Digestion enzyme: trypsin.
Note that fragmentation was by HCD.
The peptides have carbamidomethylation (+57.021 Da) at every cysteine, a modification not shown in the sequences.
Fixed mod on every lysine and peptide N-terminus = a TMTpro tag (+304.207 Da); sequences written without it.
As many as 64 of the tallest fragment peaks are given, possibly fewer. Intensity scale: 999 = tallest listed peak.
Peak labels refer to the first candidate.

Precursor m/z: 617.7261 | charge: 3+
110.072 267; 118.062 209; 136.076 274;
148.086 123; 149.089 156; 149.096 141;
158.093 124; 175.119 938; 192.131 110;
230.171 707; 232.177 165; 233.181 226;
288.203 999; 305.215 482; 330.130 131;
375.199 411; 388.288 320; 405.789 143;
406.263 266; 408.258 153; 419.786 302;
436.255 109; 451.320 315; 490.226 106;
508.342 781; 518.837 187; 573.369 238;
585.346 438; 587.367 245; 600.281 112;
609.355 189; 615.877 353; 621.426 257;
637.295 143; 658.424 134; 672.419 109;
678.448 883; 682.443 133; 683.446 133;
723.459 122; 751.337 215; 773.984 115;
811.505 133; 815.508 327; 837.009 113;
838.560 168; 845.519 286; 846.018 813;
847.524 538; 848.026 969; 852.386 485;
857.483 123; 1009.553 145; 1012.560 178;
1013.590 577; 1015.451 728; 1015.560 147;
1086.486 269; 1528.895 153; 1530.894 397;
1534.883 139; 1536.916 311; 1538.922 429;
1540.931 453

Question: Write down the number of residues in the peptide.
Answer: 9 residues long.

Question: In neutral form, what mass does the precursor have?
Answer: Computed: 1850.156 Da. Method: (m/z − 1.00728) × 3.

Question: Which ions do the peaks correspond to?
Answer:
110.072 imm H
305.215 cleaved tag
406.263 b1
408.258 y5²⁺
419.786 b2²⁺
451.320 y1
508.342 y2
518.837 b4²⁺
587.367 b5²⁺
615.877 b6²⁺
621.426 y3
672.419 b7²⁺
678.448 y4
723.459 y8²⁺
815.508 y5
838.560 b2

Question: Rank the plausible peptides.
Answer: TKPTHGIGK (99%)

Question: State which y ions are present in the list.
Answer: y1, y2, y3, y4, y5 and y8.